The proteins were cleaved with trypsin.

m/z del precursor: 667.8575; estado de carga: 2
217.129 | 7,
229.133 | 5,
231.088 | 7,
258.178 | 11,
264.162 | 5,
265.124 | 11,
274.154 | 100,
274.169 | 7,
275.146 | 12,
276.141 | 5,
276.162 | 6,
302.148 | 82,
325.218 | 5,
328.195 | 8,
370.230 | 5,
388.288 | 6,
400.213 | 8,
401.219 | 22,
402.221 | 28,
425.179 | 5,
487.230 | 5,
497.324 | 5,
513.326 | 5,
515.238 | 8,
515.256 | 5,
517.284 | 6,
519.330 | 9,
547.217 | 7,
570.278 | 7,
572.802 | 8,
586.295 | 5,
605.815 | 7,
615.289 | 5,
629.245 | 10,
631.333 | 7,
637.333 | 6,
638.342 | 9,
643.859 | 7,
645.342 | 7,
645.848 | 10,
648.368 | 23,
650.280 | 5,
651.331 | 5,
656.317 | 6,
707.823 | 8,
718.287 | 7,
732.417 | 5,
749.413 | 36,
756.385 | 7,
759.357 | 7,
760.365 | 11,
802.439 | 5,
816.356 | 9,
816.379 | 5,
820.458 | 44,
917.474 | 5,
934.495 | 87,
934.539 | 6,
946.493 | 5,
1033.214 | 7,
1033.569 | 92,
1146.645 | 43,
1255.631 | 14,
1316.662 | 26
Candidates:
  [+57.0215]-MLVNATEMLKK (confidence 0.85)
Formula: C57H103N15O17S2
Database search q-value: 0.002
Neutral mass: 1333.700 Da
Order not fixed by the main ion series: L9-K11
Peaks accounted for: {"y2-NH3": 258.178, "a2": 274.154, "b2": 302.148, "y3": 388.288, "b3": 401.219, "y7-NH3++": 402.221, "b4": 515.256, "y9++": 517.284, "y4": 519.330, "b5": 586.295, "y5-NH3": 631.333, "y5": 648.368, "y6": 749.413, "y7-H2O": 802.439, "b7": 816.379, "y7": 820.458, "y8-NH3": 917.474, "y8": 934.495, "y9": 1033.569, "y10": 1146.645}